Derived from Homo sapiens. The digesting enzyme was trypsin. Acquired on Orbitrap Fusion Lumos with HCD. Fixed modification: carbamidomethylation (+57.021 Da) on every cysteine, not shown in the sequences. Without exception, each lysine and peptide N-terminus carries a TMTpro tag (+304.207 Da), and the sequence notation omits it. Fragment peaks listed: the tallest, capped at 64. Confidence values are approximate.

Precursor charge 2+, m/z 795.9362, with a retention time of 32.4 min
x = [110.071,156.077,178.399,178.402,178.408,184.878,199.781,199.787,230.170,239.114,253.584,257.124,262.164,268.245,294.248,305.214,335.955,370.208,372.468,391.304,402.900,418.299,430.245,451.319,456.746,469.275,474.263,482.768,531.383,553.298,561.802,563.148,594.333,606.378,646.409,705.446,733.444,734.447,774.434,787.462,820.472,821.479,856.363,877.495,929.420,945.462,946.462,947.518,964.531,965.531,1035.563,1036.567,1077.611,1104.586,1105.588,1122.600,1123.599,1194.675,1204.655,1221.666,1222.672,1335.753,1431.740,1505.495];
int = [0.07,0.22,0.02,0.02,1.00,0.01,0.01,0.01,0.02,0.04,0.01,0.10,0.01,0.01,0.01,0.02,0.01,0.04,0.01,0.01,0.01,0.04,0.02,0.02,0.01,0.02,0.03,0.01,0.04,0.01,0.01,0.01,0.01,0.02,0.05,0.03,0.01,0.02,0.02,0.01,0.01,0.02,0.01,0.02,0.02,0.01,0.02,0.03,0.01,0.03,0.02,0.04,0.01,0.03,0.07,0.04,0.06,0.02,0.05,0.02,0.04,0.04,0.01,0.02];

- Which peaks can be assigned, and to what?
  156.077 -> y1, 257.124 -> y2, 370.208 -> y3, 469.275 -> y4, 945.462 -> y10, 418.299 -> b1, 531.383 -> b2, 646.409 -> b3, 733.444 -> b4, 820.472 -> b5, 877.495 -> b6, 964.531 -> b7, 1035.563 -> b8, 1122.600 -> b9, 1221.666 -> b10, 239.114 -> y2-H2O, 1104.586 -> b9-H2O, 705.446 -> a4, 110.071 -> imm(H), 305.214 -> cleaved tag

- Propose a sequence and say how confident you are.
  LIDSSGSASVLTH
Confidence: 99%

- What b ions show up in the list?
  b1, b2, b3, b4, b5, b6, b7, b8, b9 and b10.

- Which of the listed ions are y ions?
  y1, y2, y3, y4 and y10.

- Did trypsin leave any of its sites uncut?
  There are none.